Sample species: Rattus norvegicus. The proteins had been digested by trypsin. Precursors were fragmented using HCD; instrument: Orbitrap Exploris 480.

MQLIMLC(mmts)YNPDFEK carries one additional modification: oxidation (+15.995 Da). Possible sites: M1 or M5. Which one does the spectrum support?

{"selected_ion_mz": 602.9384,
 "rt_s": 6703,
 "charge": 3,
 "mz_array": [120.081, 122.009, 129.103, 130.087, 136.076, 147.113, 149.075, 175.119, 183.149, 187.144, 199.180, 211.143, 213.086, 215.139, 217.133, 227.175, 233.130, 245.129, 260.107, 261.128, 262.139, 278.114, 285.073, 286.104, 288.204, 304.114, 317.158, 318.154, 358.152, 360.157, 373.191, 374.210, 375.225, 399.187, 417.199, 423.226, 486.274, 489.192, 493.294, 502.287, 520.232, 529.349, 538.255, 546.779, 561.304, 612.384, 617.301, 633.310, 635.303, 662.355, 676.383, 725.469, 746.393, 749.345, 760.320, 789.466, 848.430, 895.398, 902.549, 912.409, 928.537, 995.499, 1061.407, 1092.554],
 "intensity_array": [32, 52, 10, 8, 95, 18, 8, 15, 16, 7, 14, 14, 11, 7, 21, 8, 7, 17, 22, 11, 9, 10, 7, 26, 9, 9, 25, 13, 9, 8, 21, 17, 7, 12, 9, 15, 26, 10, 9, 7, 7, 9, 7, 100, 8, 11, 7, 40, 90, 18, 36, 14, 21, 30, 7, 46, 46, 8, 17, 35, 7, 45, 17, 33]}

Take b2 at 260.107, b3 at 373.191 and b4 at 486.274: this evidence fits M5 and not M1. The location is M5: MQLIM(ox)LC(mmts)YNPDFEK.

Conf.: confident, 99%
Ion assignments:
m/z 120.081: immonium F
m/z 129.103: y1-H2O
m/z 130.087: y1-NH3
m/z 136.076: immonium Y
m/z 147.113: y1
m/z 260.107: b2
m/z 318.154: y5++
m/z 360.157: int(PDF)
m/z 373.191: b3
m/z 374.210: int(LIM(ox))
m/z 423.226: y3
m/z 486.274: b4
m/z 538.255: y4
m/z 617.301: y5-H2O
m/z 633.310: b5
m/z 635.303: y5
m/z 746.393: b6
m/z 749.345: y6
m/z 895.398: b7
m/z 912.409: y7
m/z 1061.407: y8